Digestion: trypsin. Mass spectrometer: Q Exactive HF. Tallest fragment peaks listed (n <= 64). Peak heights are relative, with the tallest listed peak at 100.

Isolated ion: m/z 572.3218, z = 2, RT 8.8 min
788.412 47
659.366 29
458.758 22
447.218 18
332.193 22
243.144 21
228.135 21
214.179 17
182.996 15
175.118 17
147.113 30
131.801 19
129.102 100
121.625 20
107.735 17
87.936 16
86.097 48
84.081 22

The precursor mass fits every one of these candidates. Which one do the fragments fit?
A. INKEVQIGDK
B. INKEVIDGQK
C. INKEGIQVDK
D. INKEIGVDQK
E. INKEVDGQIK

B; INKEVIDGQK.

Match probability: 99%
Ions assigned: y1 147.113, y3 332.193, y4 447.218, y6 659.366, y7 788.412, y8 2+ 458.758, b2 228.135, y1-H2O 129.102, internal NK 243.144, Imm-K-NH3 84.081, Imm-L/I 86.097